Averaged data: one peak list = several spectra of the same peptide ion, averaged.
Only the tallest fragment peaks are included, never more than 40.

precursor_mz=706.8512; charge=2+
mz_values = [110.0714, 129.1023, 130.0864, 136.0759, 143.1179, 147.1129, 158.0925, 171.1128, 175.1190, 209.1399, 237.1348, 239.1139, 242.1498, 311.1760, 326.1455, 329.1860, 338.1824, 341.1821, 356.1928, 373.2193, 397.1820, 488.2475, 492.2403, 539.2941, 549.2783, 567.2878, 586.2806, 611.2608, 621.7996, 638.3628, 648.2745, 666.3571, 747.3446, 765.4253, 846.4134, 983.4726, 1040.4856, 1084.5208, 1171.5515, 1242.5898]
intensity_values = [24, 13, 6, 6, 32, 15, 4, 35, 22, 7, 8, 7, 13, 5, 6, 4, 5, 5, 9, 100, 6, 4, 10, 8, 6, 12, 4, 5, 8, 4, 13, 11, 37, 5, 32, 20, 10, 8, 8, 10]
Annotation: 175.1190 (y1), 373.2193 (y3), 488.2475 (y4), 648.2745 (y5), 747.3446 (y6), 846.4134 (y7), 983.4726 (y8), 492.2403 (y8 2+), 1084.5208 (y9), 1171.5515 (y10), 586.2806 (y10 2+), 1242.5898 (y11), 621.7996 (y11 2+), 171.1128 (b2), 242.1498 (b3), 329.1860 (b4), 567.2878 (b6), 666.3571 (b7), 765.4253 (b8), 1040.4856 (b10), 158.0925 (y1-NH3), 356.1928 (y3-NH3), 549.2783 (b6-H2O), 143.1179 (a2), 539.2941 (a6), 638.3628 (a7), 209.1399 (int. HV-CO), 237.1348 (int. HV), 239.1139 (int. TH), 326.1455 (int. STH), 338.1824 (int. THV), 397.1820 (int. ASTH), 110.0714 (imm. H)
Best match: AVASTHVVC[Carbamidomethyl]DPTR
Estimated confidence: near certain
Mods: carbamidomethylation on C9 | Explained intensity: 90% | Protein: SsrA-binding protein (smpB, P0A832) | Position in protein: 74-86

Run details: The sample analysed here came from Escherichia coli. Fragmentation was carried out by HCD.